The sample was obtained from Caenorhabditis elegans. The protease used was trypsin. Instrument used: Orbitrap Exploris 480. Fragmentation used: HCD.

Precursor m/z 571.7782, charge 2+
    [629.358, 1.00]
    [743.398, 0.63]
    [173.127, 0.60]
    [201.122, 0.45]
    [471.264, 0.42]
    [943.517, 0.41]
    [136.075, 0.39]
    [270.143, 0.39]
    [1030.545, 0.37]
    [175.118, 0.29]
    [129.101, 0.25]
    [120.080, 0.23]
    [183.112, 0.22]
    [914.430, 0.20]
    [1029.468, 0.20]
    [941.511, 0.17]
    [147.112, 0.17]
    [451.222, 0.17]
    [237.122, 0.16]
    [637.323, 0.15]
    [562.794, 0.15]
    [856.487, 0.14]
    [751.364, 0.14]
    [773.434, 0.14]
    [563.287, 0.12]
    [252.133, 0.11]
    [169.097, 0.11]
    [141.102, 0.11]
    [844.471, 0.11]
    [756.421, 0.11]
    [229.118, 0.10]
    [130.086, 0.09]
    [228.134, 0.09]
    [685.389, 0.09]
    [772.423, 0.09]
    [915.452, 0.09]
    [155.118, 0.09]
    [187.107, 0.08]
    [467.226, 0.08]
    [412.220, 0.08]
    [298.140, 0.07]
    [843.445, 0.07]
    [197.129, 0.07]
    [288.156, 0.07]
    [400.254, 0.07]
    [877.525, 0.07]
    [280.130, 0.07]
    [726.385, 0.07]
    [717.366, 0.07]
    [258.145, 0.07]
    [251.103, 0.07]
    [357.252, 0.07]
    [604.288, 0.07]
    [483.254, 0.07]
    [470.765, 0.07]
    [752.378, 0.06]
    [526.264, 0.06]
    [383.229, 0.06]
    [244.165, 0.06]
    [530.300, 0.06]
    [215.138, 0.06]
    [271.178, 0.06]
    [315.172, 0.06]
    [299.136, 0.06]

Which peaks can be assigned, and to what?
y1 at 175.118, y3 at 467.226, y5 at 637.323, y6 at 751.364, y7 at 914.430, y8 at 1029.468, b2 at 229.118, y4-NH3 at 563.287, a2 at 201.122, Imm-Y at 136.075

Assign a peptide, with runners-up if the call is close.
* IDYNGLYER (0.99)

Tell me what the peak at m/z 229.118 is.
Ion: b2. m/z: 229.118. Corresponds to the first 2 residues (ID), charge 1+.

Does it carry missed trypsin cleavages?
There are none.

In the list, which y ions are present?
y1, y3, y5, y6, y7 and y8.

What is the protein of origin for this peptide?
Dymeclin (C47D12.2, Q18668), residues 350 to 358.